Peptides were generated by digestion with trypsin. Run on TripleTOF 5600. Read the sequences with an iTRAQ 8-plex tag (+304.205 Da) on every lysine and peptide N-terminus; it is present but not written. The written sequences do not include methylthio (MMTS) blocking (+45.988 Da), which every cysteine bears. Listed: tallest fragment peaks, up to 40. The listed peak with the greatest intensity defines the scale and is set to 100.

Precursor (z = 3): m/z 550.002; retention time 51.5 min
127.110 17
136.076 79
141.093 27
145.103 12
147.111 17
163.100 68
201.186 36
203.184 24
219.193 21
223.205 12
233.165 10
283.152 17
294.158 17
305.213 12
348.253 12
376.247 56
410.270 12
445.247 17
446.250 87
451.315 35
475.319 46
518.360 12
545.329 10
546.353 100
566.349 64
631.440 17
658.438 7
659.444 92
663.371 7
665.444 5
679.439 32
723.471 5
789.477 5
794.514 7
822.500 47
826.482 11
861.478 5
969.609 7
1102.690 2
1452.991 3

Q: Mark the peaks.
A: 451.315 y1 +K; 566.349 y2 +D; 679.439 y3 +I; 826.482 y4 +F; 376.247 b1 +A; 475.319 b2 +V; 546.353 b3 +A; 659.444 b4 +L; 822.500 b5 +Y; 348.253 a1; 518.360 a3; 631.440 a4; 136.076 imm(Y); 305.213 tag ion

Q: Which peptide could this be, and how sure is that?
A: AVALYFIDK
Reliability: very strong

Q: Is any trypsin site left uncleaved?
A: No site was missed.

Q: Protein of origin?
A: DNA topoisomerase I, mitochondrial (TOP1MT, Q969P6), residues 312 to 320; the same sequence is also encoded elsewhere (other genes: 1).

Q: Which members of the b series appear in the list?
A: b1, b2, b3, b4 and b5.